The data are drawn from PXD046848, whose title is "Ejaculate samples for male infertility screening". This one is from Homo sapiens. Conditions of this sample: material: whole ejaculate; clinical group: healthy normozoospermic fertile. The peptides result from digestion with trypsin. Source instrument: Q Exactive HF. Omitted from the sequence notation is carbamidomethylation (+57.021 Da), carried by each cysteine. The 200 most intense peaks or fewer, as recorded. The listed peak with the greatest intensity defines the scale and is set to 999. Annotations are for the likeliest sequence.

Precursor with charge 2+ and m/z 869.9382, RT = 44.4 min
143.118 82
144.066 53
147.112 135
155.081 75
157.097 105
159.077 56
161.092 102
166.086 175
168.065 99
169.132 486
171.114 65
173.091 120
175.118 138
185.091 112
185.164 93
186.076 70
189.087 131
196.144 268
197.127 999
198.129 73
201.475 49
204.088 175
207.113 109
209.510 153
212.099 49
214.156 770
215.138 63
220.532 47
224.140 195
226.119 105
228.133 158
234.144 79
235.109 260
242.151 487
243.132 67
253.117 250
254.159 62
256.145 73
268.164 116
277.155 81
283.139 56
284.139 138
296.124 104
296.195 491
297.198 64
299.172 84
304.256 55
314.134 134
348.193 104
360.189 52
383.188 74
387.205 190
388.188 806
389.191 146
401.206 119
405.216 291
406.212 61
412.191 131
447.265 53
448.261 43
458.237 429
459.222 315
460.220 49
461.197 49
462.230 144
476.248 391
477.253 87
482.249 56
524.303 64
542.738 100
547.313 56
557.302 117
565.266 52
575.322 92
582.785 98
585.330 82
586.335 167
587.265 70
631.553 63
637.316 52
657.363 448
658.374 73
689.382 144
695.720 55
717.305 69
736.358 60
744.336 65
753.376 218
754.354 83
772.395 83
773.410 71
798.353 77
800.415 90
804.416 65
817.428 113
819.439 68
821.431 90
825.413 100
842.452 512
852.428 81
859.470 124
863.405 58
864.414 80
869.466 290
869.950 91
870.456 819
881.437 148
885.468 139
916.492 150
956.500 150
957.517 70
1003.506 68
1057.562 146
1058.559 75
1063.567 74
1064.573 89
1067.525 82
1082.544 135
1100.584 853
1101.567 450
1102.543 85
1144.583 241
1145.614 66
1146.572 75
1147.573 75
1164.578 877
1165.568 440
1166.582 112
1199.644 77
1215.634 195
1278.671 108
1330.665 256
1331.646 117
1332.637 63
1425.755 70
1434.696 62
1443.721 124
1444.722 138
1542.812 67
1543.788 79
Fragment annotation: 147.112: y1 | 214.156: a2 | 224.140: b2-18 | 234.144: y2 | 242.151: b2 | 268.164: AVP internal | 348.193: IYA internal | 387.205: b3-18 | 388.188: b3-17 | 389.191: b3-17 13C | 405.216: b3 | 458.237: b4-18 | 459.222: b4-17 | 460.220: b4-17 13C | 476.248: b4 | 477.253: b4 13C | 557.302: b5-18 | 575.322: b5 | 582.785: y10^2+ | 689.382: y7-64 | 717.305: PWQGTM[Oxidation] internal | 736.358: y7-17 | 753.376: y7 | 864.414: y8-17 | 869.950: parent^2+ | 881.437: y8 | 1067.525: y9 | 1144.583: b10 | 1146.572: y10-18 | 1147.573: y10-18 13C | 1164.578: y10 | 1199.644: y11-64
Candidates, best first: {"QIYAVPWQGTM[Oxidation]TLSK": "99%"}
PTMs: oxidation on M11
Chemical formula: C79H123N19O23S
Theoretical neutral mass: 1737.8760 Da
Precursor error: -8.1 ppm
Explained intensity: 32%
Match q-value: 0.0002
Protein: Cystatin-C (CST3, P01034)
Residues: 126-140
Species: Homo sapiens
Specificity: one end was not made by the enzyme